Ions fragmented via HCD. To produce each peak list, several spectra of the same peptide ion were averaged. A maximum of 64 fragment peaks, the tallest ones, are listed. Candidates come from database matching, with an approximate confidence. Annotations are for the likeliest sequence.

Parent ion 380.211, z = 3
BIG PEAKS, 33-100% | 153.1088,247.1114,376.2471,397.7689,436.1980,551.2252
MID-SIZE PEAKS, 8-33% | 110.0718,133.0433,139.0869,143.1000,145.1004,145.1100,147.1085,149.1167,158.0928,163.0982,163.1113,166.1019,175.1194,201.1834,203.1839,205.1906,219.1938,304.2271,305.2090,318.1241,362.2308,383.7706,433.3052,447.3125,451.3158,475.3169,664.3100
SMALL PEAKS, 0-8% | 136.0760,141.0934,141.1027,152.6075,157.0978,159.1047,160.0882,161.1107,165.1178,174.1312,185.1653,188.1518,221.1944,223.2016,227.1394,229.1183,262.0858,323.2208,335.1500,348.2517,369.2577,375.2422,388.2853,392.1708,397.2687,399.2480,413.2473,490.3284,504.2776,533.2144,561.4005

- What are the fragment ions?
  y1 +R = 175.1194; y2 +C[Carbamidomethyl] = 335.1500; y3 +T = 436.1980; y4 +D = 551.2252; y5 +L = 664.3100; b1 +[iTRAQ8plex]-A = 376.2471; b2 +V = 475.3169; y1-17 = 158.0928; y2-17 = 318.1241; y4-18 = 533.2144; a1 = 348.2517; C(cam) immonium = 133.0433; intact tag = 305.2090

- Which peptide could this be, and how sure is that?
  - [iTRAQ8plex]-AVLDTC[Carbamidomethyl]R | very high

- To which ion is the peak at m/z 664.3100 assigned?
  m/z: 664.3100 | Ion: y5 | Description: the last 5 residues (LDTCR), charge 1+